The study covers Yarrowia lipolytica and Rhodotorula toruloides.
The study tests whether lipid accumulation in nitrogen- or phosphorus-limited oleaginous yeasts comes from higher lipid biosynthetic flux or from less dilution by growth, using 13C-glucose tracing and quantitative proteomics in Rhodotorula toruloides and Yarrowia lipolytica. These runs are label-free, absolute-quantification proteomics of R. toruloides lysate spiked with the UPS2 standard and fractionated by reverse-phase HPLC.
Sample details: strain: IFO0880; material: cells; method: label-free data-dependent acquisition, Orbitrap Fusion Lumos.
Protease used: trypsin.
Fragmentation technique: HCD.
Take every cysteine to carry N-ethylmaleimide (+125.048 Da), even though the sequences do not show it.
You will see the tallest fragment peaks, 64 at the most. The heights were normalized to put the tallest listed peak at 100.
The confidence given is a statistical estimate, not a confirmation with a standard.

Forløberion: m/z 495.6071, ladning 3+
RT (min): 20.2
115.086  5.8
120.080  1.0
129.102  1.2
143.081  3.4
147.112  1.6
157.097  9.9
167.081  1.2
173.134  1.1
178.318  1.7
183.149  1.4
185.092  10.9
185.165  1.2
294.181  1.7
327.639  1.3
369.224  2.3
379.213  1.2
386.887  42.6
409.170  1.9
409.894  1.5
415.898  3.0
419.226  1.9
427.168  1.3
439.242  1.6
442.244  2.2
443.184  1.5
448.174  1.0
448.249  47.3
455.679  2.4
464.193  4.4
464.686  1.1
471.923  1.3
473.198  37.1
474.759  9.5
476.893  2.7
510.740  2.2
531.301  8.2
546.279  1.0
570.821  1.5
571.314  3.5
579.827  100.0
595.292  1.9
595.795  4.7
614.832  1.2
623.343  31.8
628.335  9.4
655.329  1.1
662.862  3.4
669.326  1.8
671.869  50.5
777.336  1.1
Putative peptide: AAPSPLAQSHRPPR, probability 99%
Elemental formula: C64H105N23O18
Monoisotopic mass: 1483.8008 Da
Error: -0.9 ppm
Share of listed intensity explained: 68%
Bond coverage: 7 of 13
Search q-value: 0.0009
Measured neutral mass: 1483.799 Da
Stretches of unproven order: Q8-R11, P12-R14
Ions assigned:
115.086  5.8 <a2>
120.080  1.0 <unassigned>
129.102  1.2 <unassigned>
143.081  3.4 <b2>
147.112  1.6 <unassigned>
157.097  9.9 <internal PS-CO>
167.081  1.2 <internal PS-H2O>
173.134  1.1 <unassigned>
178.318  1.7 <unassigned>
183.149  1.4 <unassigned>
185.092  10.9 <internal PS>
185.165  1.2 <unassigned>
294.181  1.7 <unassigned>
327.639  1.3 <unassigned>
369.224  2.3 <y3>
379.213  1.2 <unassigned>
386.887  42.6 <unassigned>
409.170  1.9 <unassigned>
409.894  1.5 <unassigned>
415.898  3.0 <y11(3+)>
419.226  1.9 <unassigned>
427.168  1.3 <unassigned>
439.242  1.6 <y7(2+)>
442.244  2.2 <unassigned>
443.184  1.5 <unassigned>
448.174  1.0 <unassigned>
448.249  47.3 <y12(3+)>
455.679  2.4 <unassigned>
464.193  4.4 <unassigned>
464.686  1.1 <unassigned>
471.923  1.3 <unassigned>
473.198  37.1 <unassigned>
474.759  9.5 <y8(2+)>
476.893  2.7 <unassigned>
510.740  2.2 <unassigned>
531.301  8.2 <y9(2+)>
546.279  1.0 <unassigned>
570.821  1.5 <y10-H2O(2+)>
571.314  3.5 <y10-NH3(2+)>
579.827  100.0 <y10(2+)>
595.292  1.9 <unassigned>
595.795  4.7 <unassigned>
614.832  1.2 <y11-NH3(2+)>
623.343  31.8 <y11(2+)>
628.335  9.4 <unassigned>
655.329  1.1 <unassigned>
662.862  3.4 <y12-H2O(2+)>
669.326  1.8 <unassigned>
671.869  50.5 <y12(2+)>
777.336  1.1 <unassigned>